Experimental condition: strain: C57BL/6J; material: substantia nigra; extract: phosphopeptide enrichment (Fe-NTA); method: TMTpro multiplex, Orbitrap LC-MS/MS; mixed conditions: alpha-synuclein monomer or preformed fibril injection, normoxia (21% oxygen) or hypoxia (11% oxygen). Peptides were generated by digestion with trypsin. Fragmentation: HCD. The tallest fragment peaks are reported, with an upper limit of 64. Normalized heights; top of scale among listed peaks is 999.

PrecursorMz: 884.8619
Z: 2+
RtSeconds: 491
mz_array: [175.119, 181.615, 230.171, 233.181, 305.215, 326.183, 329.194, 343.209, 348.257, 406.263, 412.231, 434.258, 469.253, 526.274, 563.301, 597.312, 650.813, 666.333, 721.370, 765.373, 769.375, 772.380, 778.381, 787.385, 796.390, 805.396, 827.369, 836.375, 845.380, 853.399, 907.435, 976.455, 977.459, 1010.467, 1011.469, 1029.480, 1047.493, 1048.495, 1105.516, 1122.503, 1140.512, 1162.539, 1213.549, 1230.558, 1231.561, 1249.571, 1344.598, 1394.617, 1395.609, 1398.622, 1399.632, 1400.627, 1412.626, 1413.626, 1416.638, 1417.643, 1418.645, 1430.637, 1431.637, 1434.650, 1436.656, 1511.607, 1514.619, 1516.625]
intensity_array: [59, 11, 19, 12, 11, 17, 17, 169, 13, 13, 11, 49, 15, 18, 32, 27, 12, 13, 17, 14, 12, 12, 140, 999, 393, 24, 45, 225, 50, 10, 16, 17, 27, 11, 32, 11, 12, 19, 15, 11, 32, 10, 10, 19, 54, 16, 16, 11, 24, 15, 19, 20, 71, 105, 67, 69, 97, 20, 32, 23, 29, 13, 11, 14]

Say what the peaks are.
343.209 is y3; 175.119 is y1; 434.258 is b1; 563.301 is b2; 597.312 is y7-H3PO4; 526.274 is y6-H3PO4; 976.455 is b7-H3PO4; 721.370 is b4; 326.183 is y3-NH3; 907.435 is b6; 469.253 is y5-H3PO4; 406.263 is a1; 1047.493 is b8-H3PO4; 305.215 is whole tag; 412.231 is y4-H3PO4

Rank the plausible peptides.
(tmtpro)-EEGTGES(ph)AGGS(ph)PAR
Estimated confidence: firm, 99%